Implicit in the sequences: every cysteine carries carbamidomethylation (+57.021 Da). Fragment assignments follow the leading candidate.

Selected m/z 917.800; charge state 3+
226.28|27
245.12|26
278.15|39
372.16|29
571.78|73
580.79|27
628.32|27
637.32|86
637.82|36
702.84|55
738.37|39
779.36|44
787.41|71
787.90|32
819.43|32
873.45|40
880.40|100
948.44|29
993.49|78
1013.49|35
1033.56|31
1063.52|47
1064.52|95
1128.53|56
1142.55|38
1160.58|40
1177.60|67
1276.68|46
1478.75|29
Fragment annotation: 278.15 = y(2); 779.36 = y(7); 787.41 = y(15)-H2O^2; 787.90 = y(15)-NH3^2; 873.45 = b(8); 880.40 = y(8); 993.49 = y(9); 1013.49 = b(10)-H2O; 1064.52 = y(10); 1142.55 = b(11)-H2O; 1177.60 = y(11); 1276.68 = y(12); 1478.75 = y(14)
ID: QAQFDIAVASEIMAVLALTDSLADMK
How sure: fairly high, 90%
Mods: none; Calculated mass: 2750.3871 Da; Cleavages seen: 9 of 25; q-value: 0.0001; Protein match: Monofunctional C1-tetrahydrofolate synthase, mitochondrial (Mthfd1l, G3GU10); Residues: 598-623

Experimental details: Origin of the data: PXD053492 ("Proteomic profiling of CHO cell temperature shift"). Material from Cricetulus griseus was analysed. Sample details: strain: CHO-K1 (monoclonal antibody producing); material: cells; medium: SFM-II; treatment: temperature shift to 31 °C. The enzyme used for digestion was trypsin. Fragment spectra were generated by HCD and measured on Orbitrap Eclipse.